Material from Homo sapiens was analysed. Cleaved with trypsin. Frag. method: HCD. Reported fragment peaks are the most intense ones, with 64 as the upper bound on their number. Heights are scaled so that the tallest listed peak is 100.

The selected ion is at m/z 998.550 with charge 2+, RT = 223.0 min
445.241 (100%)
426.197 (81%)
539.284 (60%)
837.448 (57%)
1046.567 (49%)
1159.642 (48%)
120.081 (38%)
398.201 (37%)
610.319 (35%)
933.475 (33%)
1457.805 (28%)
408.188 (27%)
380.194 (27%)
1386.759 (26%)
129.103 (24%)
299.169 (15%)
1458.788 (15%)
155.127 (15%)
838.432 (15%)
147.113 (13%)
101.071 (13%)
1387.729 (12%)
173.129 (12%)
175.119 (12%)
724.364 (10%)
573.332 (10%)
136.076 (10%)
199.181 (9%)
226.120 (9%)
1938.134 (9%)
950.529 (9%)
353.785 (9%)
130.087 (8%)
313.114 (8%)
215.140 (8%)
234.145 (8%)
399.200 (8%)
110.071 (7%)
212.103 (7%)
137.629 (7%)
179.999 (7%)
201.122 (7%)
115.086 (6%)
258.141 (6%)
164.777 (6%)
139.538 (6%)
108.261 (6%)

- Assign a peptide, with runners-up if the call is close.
  1. [-17.0265]-QNSILANIILSC[+57.0215]LKPNSK: 99%

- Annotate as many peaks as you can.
  m/z 101.071: imm Q
m/z 129.103: y1-H2O
m/z 130.087: y1-NH3
m/z 147.113: y1
m/z 173.129: internal SI-CO
m/z 201.122: internal SI
m/z 212.103: internal PN
m/z 234.145: y2
m/z 299.169: internal LAN
m/z 313.114: b3
m/z 398.201: a4
m/z 408.188: b4-H2O
m/z 426.197: b4
m/z 445.241: y4
m/z 539.284: b5
m/z 573.332: y5
m/z 610.319: b6
m/z 724.364: b7
m/z 837.448: b8
m/z 933.475: y8
m/z 950.529: b9
m/z 1046.567: y9
m/z 1159.642: y10
m/z 1386.759: y12
m/z 1457.805: y13

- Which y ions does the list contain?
  y1, y2, y4, y5, y8, y9, y10, y12 and y13.